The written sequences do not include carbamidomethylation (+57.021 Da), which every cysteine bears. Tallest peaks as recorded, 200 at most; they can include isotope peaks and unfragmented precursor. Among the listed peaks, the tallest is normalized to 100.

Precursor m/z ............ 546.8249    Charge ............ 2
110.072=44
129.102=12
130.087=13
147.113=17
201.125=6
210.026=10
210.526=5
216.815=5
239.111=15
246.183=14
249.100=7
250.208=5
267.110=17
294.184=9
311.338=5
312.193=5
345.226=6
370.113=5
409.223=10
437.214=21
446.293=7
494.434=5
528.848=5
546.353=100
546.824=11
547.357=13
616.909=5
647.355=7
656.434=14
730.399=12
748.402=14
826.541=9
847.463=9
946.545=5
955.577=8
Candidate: HEGIPLTVVK
Est. probability: 0.99
Molecular formula: C50H85N13O14; Calculated mass: 1091.6339 Da; Error: +1.2 ppm; Bond coverage: 7 of 9; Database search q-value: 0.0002
Peak identities:
147.113,y1
246.183,y2
446.293,y4
656.434,y6
826.541,y8
955.577,y9
267.110,b2
437.214,b4
647.355,b6
748.402,b7
847.463,b8
946.545,b9
129.102,y1-H2O
130.087,y1-NH3
249.100,b2-H2O
730.399,b7-H2O
239.111,a2
409.223,a4
546.824,precursor^2
201.125,int. TV
294.184,int. PLT-H2O
312.193,int. PLT
110.072,H immonium

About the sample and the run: Enzyme used for proteolysis: trypsin. The measurements used Q Exactive as the mass spectrometer and HCD for fragmentation.